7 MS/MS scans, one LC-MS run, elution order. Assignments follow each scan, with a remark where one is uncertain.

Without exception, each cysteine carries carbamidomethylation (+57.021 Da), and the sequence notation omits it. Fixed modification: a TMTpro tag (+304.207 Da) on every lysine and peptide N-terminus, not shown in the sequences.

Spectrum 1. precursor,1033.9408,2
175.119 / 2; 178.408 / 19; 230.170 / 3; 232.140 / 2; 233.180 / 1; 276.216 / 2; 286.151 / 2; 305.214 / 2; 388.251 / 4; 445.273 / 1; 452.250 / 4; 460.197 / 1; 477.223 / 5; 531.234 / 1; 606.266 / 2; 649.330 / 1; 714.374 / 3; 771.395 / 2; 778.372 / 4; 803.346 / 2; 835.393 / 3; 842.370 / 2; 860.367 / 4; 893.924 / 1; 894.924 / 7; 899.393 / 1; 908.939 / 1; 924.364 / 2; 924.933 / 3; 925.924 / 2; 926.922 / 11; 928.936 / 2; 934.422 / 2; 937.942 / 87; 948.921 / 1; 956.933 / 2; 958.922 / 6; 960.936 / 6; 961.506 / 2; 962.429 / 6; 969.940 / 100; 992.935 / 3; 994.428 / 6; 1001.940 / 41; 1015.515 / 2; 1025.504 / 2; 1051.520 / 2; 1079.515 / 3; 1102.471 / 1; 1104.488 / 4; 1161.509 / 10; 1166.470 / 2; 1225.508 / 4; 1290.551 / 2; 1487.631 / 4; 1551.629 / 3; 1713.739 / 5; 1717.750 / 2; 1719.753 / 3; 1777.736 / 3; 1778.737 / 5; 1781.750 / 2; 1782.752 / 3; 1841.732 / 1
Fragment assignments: precursor-CH4SO^2 1001.94; y(12)-CH4SO 1161.51; y(4) 477.22; y(12) 1225.51; y(11)-CH4SO 1104.49; y(9)-CH4SO 860.37; y(13)-CH4SO 1290.55; cleaved tag 305.21; y(8)-CH4SO 803.35; y(5) 606.27; y(2) 232.14; y(9) 924.36; y(1) 175.12; b(5) 842.37; y(4)-NH3 460.20; b(6) 899.39
Plausible peptides:
#1 M(+31.99)GGMEGPFGGGM(+15.99)ENMGR 25%
#2 MGGM(+31.99)EGPFGGGM(+15.99)ENMGR 15%
#3 other 60%
The peaks do not settle the modification site.

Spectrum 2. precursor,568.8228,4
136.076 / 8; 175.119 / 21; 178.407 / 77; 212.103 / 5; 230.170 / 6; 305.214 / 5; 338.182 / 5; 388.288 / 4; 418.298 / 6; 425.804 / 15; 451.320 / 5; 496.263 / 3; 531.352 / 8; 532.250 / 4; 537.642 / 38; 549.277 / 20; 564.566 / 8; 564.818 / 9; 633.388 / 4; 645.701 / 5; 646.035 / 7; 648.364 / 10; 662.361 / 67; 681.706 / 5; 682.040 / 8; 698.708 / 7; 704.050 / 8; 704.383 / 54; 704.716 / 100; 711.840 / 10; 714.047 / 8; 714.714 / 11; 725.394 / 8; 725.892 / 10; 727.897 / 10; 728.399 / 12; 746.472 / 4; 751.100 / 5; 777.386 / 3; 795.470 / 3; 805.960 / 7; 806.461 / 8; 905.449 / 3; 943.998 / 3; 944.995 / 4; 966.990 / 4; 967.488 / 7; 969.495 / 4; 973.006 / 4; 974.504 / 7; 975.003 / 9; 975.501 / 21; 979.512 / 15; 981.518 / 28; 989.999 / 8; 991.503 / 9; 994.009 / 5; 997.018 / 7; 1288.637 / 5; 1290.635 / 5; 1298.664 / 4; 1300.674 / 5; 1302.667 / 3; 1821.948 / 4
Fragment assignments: nothing assigned
Plausible peptides: none found

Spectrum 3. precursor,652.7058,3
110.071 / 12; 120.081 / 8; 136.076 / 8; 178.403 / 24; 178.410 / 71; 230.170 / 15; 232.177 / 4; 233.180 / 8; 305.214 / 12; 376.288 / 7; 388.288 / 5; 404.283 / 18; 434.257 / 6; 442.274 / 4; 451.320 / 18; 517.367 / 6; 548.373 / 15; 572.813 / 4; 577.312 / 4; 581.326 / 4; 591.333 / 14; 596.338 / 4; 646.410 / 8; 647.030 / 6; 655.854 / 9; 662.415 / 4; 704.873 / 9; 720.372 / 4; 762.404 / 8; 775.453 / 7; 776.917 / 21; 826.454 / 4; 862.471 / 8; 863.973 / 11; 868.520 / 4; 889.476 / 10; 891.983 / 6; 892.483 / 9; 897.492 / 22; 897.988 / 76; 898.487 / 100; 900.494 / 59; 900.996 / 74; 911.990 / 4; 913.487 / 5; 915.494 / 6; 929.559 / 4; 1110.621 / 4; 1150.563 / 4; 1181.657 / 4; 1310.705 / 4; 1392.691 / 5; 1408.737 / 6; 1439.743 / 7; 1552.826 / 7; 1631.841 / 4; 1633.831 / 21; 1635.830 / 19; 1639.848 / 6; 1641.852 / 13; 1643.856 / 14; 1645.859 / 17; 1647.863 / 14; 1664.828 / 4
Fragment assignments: nothing assigned
Plausible peptides: none found

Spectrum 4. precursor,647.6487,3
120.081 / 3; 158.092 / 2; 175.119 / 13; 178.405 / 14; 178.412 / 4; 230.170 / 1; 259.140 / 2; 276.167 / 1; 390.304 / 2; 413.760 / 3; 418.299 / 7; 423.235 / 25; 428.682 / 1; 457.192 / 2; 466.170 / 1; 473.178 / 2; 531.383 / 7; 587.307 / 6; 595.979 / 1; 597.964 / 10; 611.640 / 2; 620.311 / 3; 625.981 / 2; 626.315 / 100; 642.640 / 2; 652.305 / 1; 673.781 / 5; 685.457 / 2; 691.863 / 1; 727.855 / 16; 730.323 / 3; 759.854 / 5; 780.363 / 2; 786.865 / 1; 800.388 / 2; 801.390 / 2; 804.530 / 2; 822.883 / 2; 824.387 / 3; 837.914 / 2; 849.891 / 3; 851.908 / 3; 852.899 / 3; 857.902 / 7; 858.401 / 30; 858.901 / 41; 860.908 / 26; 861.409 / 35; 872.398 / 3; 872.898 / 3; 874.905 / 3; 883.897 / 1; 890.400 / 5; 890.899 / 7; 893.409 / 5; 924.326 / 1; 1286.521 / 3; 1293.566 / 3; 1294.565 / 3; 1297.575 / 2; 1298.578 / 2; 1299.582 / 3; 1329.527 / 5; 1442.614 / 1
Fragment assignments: nothing assigned
Plausible peptides: none found

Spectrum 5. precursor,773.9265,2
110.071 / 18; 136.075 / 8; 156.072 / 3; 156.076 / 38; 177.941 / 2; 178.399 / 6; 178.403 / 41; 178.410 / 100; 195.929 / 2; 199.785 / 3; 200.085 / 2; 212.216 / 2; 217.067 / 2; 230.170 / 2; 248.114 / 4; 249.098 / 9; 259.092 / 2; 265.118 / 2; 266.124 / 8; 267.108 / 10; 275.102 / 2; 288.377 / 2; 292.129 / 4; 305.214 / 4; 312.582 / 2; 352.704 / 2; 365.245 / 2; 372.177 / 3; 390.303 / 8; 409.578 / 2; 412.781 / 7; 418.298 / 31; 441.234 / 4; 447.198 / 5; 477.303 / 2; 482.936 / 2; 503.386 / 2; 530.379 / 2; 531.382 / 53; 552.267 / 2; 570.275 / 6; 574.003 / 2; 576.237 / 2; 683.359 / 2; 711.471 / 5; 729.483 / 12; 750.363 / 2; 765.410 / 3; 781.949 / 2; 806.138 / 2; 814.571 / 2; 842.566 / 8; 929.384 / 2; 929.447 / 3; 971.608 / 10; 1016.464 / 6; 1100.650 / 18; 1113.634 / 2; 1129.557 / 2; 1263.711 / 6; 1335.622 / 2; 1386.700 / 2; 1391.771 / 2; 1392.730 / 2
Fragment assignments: b(2) 531.38; y(1) 156.08; b(1) 418.30; immonium H 110.07; b(7) 1100.65; b(4) 729.48; b(6) 971.61; y(2)-NH3 267.11; immonium Y 136.08; y(2)-H2O 266.12; a(1) 390.30; b(5) 842.57; b(8) 1263.71; PTLEE internal 570.28; y(8) 1016.46; y(3) 447.20; b(4)-H2O 711.47; PTLE internal 441.23; cleaved tag 305.21; YQ internal 292.13; precursor-NH3^2 765.41; LEE internal 372.18; b(9) 1391.77; y(9) 1129.56; y(4) 576.24; a(5) 814.57; a(2) 503.39; EE internal 259.09
Plausible peptides:
#1 IIPTLEEYQH 99%

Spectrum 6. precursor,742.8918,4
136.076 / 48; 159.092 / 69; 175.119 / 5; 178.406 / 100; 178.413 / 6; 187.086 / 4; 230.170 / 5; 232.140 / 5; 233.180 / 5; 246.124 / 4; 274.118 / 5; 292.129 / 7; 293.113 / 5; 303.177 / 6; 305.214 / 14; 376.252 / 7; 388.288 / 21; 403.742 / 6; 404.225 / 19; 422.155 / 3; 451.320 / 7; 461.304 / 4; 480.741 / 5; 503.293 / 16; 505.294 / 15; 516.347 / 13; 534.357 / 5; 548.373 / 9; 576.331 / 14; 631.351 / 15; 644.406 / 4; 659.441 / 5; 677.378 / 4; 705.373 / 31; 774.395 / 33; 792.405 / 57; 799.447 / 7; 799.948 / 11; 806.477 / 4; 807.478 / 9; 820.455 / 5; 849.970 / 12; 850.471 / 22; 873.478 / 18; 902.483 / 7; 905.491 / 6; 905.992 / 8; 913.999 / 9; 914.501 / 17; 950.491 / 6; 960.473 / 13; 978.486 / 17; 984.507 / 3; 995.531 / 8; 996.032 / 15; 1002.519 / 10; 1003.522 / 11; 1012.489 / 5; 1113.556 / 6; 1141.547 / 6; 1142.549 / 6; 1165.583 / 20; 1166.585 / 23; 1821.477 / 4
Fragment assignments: immonium W 159.09; b(5) 792.41; immonium Y 136.08; b(5)-H2O 774.40; b(4) 705.37; y(10) 13C 1166.59; y(12)^2 13C 850.47; y(10) 1165.58; y(4) 404.23; y(8) 873.48; b(6) 978.49; y(13)^2 13C 914.50; y(5) 503.29; b(2) 505.29; y(14)^2 13C 996.03; y(6) 631.35; cleaved tag 305.21; b(3) 576.33; b(6)-H2O 960.47; TK-H2O internal 516.35; y(12)^2 849.97; y(9) 13C 1003.52; y(11)^2 13C 799.95; y(9) 1002.52; y(13)^2 914.00; y(14)^2 995.53; y(13)-NH3^2 13C 905.99; YQ internal 292.13; y(11)^2 799.45; b(1) 376.25; y(13)-NH3^2 905.49; a(6) 950.49; y(3) 303.18; b(7) 13C 1142.55; a(7) 1113.56; b(7) 1141.55; SW internal 274.12; TK internal 534.36; y(1) 175.12; YE internal 293.11; y(2) 232.14; a(4) 677.38; SW-CO internal 246.12; YEE internal 422.16; y(9)-H2O 984.51
Plausible peptides:
#1 AEAESWYQTKYEELQVTAGR isolated at M+1 99%

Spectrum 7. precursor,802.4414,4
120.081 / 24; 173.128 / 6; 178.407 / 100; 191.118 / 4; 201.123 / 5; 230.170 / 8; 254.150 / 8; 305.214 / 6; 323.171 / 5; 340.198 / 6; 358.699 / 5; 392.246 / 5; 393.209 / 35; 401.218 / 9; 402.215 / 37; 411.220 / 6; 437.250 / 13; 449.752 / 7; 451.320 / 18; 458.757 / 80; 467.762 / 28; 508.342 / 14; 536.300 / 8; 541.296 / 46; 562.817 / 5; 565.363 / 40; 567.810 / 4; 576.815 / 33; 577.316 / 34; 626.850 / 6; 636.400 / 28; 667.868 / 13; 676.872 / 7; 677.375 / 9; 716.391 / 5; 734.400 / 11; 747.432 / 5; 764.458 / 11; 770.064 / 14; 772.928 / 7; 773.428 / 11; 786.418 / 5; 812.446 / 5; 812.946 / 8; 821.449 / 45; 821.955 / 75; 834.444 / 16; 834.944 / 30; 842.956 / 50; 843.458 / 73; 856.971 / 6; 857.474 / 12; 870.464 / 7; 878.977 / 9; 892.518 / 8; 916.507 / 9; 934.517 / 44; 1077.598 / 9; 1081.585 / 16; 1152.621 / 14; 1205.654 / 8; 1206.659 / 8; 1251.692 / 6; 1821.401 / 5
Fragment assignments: y(14)^2 13C 843.46; y(14)^2 842.96; b(7) 934.52; y(3) 565.36; y(14)-NH3^2 13C 834.94; y(4) 636.40; immonium F 120.08; y(1) 451.32; b(8) 1081.59; y(14)-NH3^2 834.44; b(9) 1152.62; y(2) 508.34; b(5) 734.40; y(5) 764.46; y(8) 1077.60; b(7)-H2O 916.51; b(3) 536.30; y(9) 13C 1206.66; y(6) 892.52; y(9) 1205.65; b(10) 1251.69; cleaved tag 305.21; APPG internal 323.17; b(1) 392.25; b(5)-H2O 716.39; y(5)-NH3 747.43
Plausible peptides:
#1 SSGPTSLFAVTVAPPGAR(+0.98)QGQQQAGGK 85%
#2 SSGPTSLFAVTVAPPGARQ(+0.98)GQQQAGGK 10%
The peaks do not settle the modification site.

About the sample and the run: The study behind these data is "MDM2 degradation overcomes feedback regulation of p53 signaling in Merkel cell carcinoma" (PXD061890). Sample: Homo sapiens. The study tests whether degrading MDM2 (KTX-049, KT-253) activates p53 more potently than inhibiting it (DS-3032) in Merkel cell carcinoma. In this dataset, virus-positive MCC cell lines MKL-1 and WaGa were treated in triplicate with DMSO, KTX-049 or DS-3032 for 1 or 24 h. Their proteomes were profiled by TMT multiplexing, with each run being one fraction of a cell-line plex. Protein cleavage by trypsin. Fragment spectra were generated by HCD and measured on Orbitrap Fusion Lumos.